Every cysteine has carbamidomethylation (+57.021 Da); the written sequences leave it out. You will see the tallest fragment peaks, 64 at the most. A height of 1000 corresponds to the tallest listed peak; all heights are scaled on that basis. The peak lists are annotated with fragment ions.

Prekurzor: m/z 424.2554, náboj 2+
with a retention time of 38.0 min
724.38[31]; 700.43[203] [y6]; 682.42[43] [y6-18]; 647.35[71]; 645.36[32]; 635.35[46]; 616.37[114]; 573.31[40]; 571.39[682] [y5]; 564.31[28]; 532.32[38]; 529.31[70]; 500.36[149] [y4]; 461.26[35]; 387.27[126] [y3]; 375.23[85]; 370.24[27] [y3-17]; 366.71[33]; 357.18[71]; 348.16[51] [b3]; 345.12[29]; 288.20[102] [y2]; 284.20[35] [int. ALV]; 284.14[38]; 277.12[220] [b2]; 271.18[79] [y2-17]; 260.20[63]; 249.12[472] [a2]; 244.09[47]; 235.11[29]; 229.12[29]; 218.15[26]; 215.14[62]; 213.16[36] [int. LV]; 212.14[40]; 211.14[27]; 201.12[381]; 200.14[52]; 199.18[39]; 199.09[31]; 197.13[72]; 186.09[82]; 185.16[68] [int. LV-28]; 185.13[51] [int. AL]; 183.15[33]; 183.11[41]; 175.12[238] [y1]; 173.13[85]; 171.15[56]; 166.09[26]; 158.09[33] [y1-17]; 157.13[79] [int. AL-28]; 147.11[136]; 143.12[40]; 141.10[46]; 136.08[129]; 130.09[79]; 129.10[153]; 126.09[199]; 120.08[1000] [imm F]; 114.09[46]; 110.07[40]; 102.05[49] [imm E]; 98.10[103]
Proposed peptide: FEALVLR (very high)
Modified residues: none
Formula: C40H66N10O10
Monoisotopic mass: 846.4963 Da
Precursor error: -0.1 ppm
Residues whose order the peaks leave open: none

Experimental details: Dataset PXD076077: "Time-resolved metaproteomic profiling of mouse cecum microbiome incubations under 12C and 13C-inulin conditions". The protease here was trypsin. MS/MS on Orbitrap Fusion, fragmentation by HCD.